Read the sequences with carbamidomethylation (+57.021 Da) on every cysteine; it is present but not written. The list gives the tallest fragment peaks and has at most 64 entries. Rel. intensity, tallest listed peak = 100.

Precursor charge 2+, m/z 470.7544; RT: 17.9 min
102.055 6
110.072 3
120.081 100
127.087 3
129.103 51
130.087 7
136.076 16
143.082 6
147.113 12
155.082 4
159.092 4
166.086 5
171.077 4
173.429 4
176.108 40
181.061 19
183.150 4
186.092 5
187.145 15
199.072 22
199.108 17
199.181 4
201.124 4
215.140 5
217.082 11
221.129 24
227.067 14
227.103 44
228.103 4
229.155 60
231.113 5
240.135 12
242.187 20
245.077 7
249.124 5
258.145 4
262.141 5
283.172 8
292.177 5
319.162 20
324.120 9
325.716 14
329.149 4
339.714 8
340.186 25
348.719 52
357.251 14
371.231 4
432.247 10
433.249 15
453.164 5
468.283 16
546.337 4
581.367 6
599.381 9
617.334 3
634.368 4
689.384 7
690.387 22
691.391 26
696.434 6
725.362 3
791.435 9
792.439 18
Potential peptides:
1. EDPELKPI, probability 95%
Modified residues: none
Precursor error: +3.1 ppm
Share of listed intensity explained: 28%
Cleavages seen: 4 of 7
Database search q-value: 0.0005
Precursor neutral mass: 939.494 Da
Cleavage: one end was not made by the enzyme
Explained peaks: [(229.155, "y2"), (348.719, "y6^2"), (340.186, "internal PEL"), (468.283, "internal PELK"), (357.251, "y3"), (227.067, "b2-18"), (217.082, "a2"), (599.381, "y5"), (324.120, "b3-18"), (339.714, "y6-18^2"), (245.077, "b2"), (102.055, "a1"), (581.367, "y5-18"), (696.434, "y6"), (453.164, "b4-18"), (371.231, "internal ELK")]

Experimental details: Taxon: Arabidopsis thaliana. Experimental condition: strain: T87 cell line; material: cultured cells; genotype: stably expressing 3xFLAG-10xHis-NRPE1 and GFP; extract: anti-FLAG affinity purified Pol V complex; medium: JPL3 medium. Proteins were proteolysed with trypsin. Precursors were fragmented using HCD; instrument: Q Exactive.